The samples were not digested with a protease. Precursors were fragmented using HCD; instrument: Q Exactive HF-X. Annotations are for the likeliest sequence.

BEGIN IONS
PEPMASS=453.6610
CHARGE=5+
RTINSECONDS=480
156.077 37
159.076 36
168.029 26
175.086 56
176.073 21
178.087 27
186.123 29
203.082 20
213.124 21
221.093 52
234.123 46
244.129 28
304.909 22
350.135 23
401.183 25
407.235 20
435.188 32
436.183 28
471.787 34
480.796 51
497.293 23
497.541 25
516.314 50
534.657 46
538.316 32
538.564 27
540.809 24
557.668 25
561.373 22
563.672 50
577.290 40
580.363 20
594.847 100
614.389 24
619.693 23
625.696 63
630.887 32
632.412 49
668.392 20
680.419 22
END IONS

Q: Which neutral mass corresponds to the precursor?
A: 2263.269 Da, which is the difference m/z − 1.00728 multiplied by 5.

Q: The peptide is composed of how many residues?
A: A total of 22 residues.

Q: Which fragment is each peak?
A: {"561.373": "y5", "632.412": "y6", "480.796": "y9++", "516.314": "y10++", "580.363": "y11++", "630.887": "y12++", "680.419": "y13++", "534.657": "y16+++", "563.672": "y17+++", "625.696": "y19+++", "668.392": "y20+++", "471.787": "y9-H2O++", "234.123": "a2"}

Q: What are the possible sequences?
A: {"NFKDASGGKVTKAAEKATKGKK": "99%"}